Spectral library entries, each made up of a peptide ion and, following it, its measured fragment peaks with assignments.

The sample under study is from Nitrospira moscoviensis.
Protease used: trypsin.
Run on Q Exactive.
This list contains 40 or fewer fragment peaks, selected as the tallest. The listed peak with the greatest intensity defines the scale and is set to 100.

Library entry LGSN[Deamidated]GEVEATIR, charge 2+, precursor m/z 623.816
x=86.097 y=100 [imm L/I], x=102.055 y=14 [imm E], x=117.066 y=6 [int. GS-CO], x=129.065 y=12, x=143.117 y=11 [a2], x=145.060 y=18 [int. GS], x=149.044 y=6, x=167.055 y=26
x=171.112 y=51 [b2], x=173.056 y=7 [int. N[Deamidated]G], x=175.118 y=29 [y1], x=203.065 y=7 [int. SN[Deamidated]], x=221.083 y=8, x=225.042 y=46, x=239.094 y=84, x=242.077 y=9
x=258.108 y=7, x=258.144 y=12 [b3], x=288.202 y=7 [y2], x=295.102 y=24, x=299.061 y=28, x=302.095 y=16 [int. N[Deamidated]GE], x=313.111 y=9, x=353.180 y=11
x=369.121 y=12, x=371.118 y=10, x=389.129 y=7 [int. SN[Deamidated]GE], x=389.249 y=13 [y3], x=428.140 y=7, x=460.286 y=36 [y4], x=589.327 y=67 [y5], x=688.395 y=50 [y6]
x=817.434 y=22 [y7], x=818.427 y=8, x=874.454 y=54 [y8], x=987.509 y=10, x=989.483 y=34 [y9], x=990.499 y=12, x=1076.511 y=13 [y10], x=1133.540 y=20 [y11]
Confidence: confident, 99%

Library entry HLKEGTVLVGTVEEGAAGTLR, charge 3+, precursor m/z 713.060
x=173.129 y=49 [int. TV-CO], x=175.119 y=36 [y1], x=185.165 y=71 [int. VL-CO], x=201.124 y=24 [int. TV], x=213.160 y=32 [int. VL], x=223.156 y=16 [a2], x=229.118 y=10 [int. VE], x=240.135 y=25
x=251.151 y=30 [b2], x=369.219 y=16, x=374.212 y=12 [b7-H2O 2+], x=425.762 y=27, x=439.761 y=11 [b8 2+], x=446.273 y=31 [y4], x=475.294 y=9, x=509.790 y=10
x=517.310 y=24 [y5], x=559.323 y=13 [b11-H2O 2+], x=579.317 y=10, x=588.350 y=15 [y6], x=645.369 y=84 [y7], x=747.417 y=10 [b7-H2O], x=749.423 y=14, x=765.433 y=17 [b7]
x=774.412 y=58 [y8], x=850.510 y=9, x=878.503 y=25 [b8], x=879.487 y=16, x=885.445 y=15 [y9-H2O], x=903.454 y=100 [y9], x=977.581 y=12 [b9], x=1002.524 y=29 [y10]
x=1037.530 y=15, x=1103.575 y=17 [y11], x=1124.569 y=17, x=1142.576 y=10 [y12-H2O], x=1160.596 y=50 [y12], x=1210.603 y=20, x=1211.599 y=53, x=1259.666 y=12 [y13]
Confidence: confident, 99%

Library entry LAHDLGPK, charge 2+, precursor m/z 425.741
x=70.066 y=51 [imm P], x=72.081 y=41, x=72.323 y=17, x=74.061 y=5, x=84.045 y=5, x=84.081 y=42 [imm K-NH3], x=86.097 y=100 [imm L/I], x=101.071 y=5
x=102.055 y=5, x=110.071 y=38 [imm H], x=112.087 y=5, x=120.081 y=9, x=127.086 y=6 [int. GP-CO], x=129.102 y=40 [y1-H2O], x=130.086 y=13 [y1-NH3], x=136.075 y=27
x=141.102 y=5, x=147.112 y=28 [y1], x=155.081 y=5 [int. GP], x=157.133 y=14 [a2], x=175.118 y=16, x=183.112 y=5, x=185.128 y=6 [b2], x=201.123 y=5
x=209.102 y=5 [int. AH], x=244.165 y=6 [y2], x=251.102 y=8, x=301.185 y=6 [y3], x=310.175 y=13, x=325.809 y=8, x=327.212 y=5, x=333.680 y=22 [y6 2+]
x=335.803 y=6, x=369.199 y=13 [y7 2+], x=398.285 y=34, x=414.265 y=6 [y4], x=423.196 y=5 [int. HDLG], x=444.254 y=5, x=529.292 y=10 [y5], x=666.352 y=7 [y6]
Confidence: confident, 99%